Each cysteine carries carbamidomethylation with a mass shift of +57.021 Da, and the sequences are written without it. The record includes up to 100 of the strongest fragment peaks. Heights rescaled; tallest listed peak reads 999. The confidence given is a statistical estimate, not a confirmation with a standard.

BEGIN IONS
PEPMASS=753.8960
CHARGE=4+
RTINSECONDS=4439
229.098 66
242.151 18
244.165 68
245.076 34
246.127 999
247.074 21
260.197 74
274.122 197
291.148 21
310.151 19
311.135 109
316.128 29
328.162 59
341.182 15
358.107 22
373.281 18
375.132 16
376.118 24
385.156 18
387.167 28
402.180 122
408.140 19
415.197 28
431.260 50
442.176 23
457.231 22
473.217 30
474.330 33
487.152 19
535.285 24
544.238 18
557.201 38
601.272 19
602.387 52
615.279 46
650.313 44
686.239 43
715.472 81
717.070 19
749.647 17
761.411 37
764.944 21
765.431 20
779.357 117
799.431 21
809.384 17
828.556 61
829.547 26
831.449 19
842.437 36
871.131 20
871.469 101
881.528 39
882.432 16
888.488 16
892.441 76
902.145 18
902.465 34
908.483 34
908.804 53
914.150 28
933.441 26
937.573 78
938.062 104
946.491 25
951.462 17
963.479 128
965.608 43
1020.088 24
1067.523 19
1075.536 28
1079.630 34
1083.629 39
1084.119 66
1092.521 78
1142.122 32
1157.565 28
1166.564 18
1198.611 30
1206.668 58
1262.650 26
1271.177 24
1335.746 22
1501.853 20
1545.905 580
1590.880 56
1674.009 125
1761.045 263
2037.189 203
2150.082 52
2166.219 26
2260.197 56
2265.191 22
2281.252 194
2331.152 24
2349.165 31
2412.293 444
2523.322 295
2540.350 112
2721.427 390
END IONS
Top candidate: CIQAQMDEYLSKPLQQNHLIQTILK
Match confidence: firm, 99%
Formula: C132H218N36O40S2 | Theoretical neutral mass: 3011.5572 Da | Precursor error: -0.8 ppm | Share of listed intensity explained: 66% | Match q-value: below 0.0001 | Protein match: histidine kinase (SMACR_00616, A0A8S8ZHC5) | Protein positions: 1180-1204 | Taxon: Sordaria macrospora | Neutral mass: 3011.555 Da
Interpreted peaks:
a(2)	246.127
y(13)	1545.905
y(20)	2412.293
y(23)-H2O	2721.427
y(21)-NH3	2523.322
y(15)	1761.045
y(17)	2037.189
b(2)	274.122
y(19)	2281.252
y(14)	1674.009
b(3)	402.180
y(21)	2540.350
y(6)	715.472
y(16)^2	937.573
y(2)	260.197
y(7)	828.556
internal QAQ	328.162
y(5)	602.387
y(8)	965.608
y(18)^2	1083.629
internal DE	245.076
y(4)	474.330
b(4)	473.217
y(18)	2166.219
internal MDE	376.118
internal MDE-H2O	358.107
y(13)-NH3^2	764.944
internal MD	247.074
y(22)^3	871.131
internal DEY	408.140
b(5)	601.272
internal IQ	242.151
y(3)	373.281
b(3)-NH3	385.156
prec-NH3^4	749.647
internal QMD	375.132

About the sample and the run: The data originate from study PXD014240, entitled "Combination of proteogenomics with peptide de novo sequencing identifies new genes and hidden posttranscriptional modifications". Origin (species): Sordaria macrospora. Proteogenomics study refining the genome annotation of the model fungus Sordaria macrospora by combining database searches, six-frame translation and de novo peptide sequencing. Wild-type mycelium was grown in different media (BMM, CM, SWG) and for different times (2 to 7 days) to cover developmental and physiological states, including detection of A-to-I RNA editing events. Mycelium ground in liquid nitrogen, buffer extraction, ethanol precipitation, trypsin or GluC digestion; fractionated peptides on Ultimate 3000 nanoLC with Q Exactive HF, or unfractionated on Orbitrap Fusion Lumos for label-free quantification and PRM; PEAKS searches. Recorded for this sample: strain: R19027 (wild type); genotype: wild type; genome: PRJNA391581; material: mycelium; time: 7 days; medium: BMM liquid medium; method: trypsin digestion, pH 8. The enzyme used for digestion was trypsin.